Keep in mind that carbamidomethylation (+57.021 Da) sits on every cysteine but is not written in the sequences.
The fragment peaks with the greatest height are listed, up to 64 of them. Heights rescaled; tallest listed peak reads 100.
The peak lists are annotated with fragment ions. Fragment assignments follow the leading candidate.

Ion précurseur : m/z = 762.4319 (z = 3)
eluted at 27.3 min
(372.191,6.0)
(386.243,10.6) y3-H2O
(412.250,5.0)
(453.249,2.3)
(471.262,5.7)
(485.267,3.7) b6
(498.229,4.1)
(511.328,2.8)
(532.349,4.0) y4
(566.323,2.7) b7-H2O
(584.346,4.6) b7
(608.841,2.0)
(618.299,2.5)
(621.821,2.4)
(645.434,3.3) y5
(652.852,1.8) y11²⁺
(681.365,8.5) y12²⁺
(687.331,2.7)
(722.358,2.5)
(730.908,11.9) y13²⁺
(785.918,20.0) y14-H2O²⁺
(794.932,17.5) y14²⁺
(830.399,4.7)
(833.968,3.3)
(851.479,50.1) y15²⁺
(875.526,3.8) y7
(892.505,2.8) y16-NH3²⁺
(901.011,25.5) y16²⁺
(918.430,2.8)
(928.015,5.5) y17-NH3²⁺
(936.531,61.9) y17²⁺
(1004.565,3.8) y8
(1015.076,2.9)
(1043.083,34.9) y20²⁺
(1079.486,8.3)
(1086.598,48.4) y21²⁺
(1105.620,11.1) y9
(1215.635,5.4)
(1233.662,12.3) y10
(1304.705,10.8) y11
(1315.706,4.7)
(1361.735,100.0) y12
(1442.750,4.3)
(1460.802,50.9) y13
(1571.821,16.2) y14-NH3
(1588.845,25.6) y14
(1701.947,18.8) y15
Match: LSGGVAVIQVGAQTETELKEKK
Estimated confidence: confident
Mods: none
Formula: C99H173N27O34
Precursor error: +4.4 ppm
Matched intensity: 88%
Cleavages seen: 15 of 21
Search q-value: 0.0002
Measured neutral mass: 2284.274 Da
Residues the ladder does not order: G3-V5, T16-E17, K19-K22

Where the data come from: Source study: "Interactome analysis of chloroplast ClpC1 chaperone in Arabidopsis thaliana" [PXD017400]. The sample under study is from Arabidopsis thaliana. Recorded for this sample: material: rosette leaf, StrepTactin affinity eluate. For digestion, trypsin was used. Mass spectrometer used: Q Exactive.